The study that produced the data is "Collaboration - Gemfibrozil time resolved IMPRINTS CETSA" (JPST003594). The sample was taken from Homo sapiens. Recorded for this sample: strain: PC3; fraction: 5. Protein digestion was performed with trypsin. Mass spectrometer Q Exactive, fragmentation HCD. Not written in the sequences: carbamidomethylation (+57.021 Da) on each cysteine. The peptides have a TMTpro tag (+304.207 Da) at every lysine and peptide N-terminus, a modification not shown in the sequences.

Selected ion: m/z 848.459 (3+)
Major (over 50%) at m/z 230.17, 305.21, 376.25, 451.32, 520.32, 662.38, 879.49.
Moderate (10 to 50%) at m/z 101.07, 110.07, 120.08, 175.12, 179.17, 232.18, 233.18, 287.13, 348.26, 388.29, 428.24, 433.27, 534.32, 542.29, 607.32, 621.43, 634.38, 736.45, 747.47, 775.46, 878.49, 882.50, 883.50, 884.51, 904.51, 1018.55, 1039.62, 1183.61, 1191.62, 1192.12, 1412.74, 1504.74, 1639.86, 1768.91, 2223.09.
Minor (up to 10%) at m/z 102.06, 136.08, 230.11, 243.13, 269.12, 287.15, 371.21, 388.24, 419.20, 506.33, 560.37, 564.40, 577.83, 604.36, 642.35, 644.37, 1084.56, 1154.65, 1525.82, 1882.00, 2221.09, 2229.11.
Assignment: AGTQIENIEEDFRDGLK
How sure: very high, 99%
PTMs: only the fixed ones | Elemental formula: C98[13C]14H181N25[15N]4O37 | Intensity explained: 64% | Bond coverage: 15 of 16 | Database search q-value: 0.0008 | Species: Homo sapiens
Fragment matches:
451.32: y1
564.40: y2
621.43: y3
736.45: y4
1039.62: y6
520.32: y6++
1154.65: y7
577.83: y7++
642.35: y8++
1412.74: y9
1525.82: y10
1639.86: y11
1768.91: y12
1882.00: y13
1084.56: y16++
376.25: b1
433.27: b2
534.32: b3
662.38: b4
775.46: b5
904.51: b6
1018.55: b7
1504.74: b11
644.37: b4-H2O
348.26: a1
506.33: a3
634.38: a4
747.47: a5
230.11: int(TQ)
243.13: int(IE)
269.12: int(GTQ-H2O)
287.13: int(GTQ)
419.20: int(DFR)
101.07: Q immonium
102.06: E immonium
120.08: F immonium
305.21: whole tag